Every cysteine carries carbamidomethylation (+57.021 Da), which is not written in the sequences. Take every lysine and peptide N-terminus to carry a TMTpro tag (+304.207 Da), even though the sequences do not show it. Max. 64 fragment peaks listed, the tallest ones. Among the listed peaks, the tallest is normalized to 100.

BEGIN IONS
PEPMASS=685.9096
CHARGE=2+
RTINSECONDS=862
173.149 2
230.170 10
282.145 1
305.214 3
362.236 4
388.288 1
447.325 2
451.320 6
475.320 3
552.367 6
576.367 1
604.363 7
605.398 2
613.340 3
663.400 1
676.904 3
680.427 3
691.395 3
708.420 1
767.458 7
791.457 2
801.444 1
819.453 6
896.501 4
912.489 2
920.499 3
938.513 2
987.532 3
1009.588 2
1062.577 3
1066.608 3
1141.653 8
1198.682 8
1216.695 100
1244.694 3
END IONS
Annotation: 305.214 = tag ion, 447.325 = a2, 451.320 = y1, 475.320 = b2, 552.367 = y2, 576.367 = a3, 604.363 = b3, 605.398 = y3-18, 663.400 = y4-17, 676.904 = p-18^2, 680.427 = y4, 691.395 = b4, 767.458 = y5, 791.457 = a6, 801.444 = b6-18, 819.453 = b6, 896.501 = y6, 920.499 = b7
First choice: VAESGATK
Certainty: secure
Molecular formula: C47[13C]14H105N11[15N]4O19
Monoisotopic mass: 1369.8062 Da
Matched intensity: 29%
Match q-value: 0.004
Protein match: Sphingosine 1-phosphate receptor 4 (S1pr4, Q9Z0L1)
Taxon: Mus musculus
Precursor neutral mass: 1369.805 Da

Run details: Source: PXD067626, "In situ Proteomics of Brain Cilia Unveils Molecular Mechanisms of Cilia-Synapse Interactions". organism=Mus musculus. Conditions of this sample: extract: streptavidin-enriched biotinylated proteins; fraction: fraction 5. Protein cleavage by trypsin. The peptide ions were fragmented by HCD.